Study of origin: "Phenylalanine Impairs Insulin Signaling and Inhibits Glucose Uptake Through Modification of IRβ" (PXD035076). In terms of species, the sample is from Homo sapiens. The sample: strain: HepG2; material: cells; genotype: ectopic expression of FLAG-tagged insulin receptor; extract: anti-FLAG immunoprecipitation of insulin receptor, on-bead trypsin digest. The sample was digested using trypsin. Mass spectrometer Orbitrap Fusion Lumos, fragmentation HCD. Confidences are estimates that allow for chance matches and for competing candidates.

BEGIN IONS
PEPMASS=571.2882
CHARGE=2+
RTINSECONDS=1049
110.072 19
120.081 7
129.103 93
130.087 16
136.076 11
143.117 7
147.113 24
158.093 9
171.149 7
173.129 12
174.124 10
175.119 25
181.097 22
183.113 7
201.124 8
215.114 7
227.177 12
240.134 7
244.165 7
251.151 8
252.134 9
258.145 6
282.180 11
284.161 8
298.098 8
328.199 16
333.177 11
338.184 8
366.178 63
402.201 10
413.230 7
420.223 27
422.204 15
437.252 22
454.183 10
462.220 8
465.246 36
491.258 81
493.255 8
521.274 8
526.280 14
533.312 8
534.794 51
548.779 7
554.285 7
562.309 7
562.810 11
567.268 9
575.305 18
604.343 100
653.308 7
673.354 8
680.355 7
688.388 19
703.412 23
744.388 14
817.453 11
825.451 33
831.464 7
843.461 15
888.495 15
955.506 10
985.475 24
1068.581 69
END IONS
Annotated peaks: 147.113 (y1), 333.177 (y3), 462.220 (y4), 575.305 (y5), 688.388 (y6), 825.451 (y7), 413.230 (y7^2+), 985.475 (y8), 454.183 (b3), 567.268 (b4), 680.355 (b5), 130.087 (y1-17), 258.145 (y2-18), 129.103 (a1), 110.072 (immonium H)
Interpretation: [+57.0215]-VC[+57.0215]HLLEGEK
Estimated confidence: likely, 80%
Measured neutral mass: 1140.562 Da